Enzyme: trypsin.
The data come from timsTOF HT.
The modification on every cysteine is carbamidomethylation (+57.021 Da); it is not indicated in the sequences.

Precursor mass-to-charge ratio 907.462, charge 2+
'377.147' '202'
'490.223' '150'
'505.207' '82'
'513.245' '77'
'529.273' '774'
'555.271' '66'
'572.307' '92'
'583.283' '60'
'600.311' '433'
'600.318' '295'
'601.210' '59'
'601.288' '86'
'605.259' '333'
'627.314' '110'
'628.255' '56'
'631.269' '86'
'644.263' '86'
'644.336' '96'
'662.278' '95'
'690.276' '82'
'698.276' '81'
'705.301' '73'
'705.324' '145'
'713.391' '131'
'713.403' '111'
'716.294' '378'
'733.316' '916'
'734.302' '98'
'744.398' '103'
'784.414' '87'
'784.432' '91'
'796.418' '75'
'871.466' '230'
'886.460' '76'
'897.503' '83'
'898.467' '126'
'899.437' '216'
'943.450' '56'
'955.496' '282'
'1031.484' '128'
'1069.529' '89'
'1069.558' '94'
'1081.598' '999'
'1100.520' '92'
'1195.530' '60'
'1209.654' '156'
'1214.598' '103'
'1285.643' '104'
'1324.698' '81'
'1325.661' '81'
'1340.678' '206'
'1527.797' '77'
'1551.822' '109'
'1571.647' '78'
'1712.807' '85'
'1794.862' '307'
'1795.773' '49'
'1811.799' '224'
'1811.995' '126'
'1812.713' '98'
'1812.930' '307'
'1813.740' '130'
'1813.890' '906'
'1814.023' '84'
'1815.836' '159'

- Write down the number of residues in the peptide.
  Number of residues: 17.

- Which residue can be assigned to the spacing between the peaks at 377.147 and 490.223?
  The two peaks differ by 113.076; this matches leucine or isoleucine (L/I), residue mass 113.084.

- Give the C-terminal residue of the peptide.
  The residue is arginine (R).

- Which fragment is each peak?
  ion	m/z
y4	529.273
y5	600.311
y6	713.391
y7	784.432
y8	871.466
y10	1081.598
y12	1209.654
y13	1324.698
y15	1551.822
b3	377.147
b4	490.223
b5	605.259
b6	662.278
b7	733.316
b9	943.450
b12	1214.598
b13	1285.643
y5-NH3	583.283
b6-H2O	644.263
b7-NH3	716.294
a7	705.324
precursor-H2O 2+	898.467

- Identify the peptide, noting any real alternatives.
  DFNLDGAPISAIAPEQR 99%

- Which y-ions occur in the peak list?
  y4, y5, y6, y7, y8, y10, y12, y13 and y15.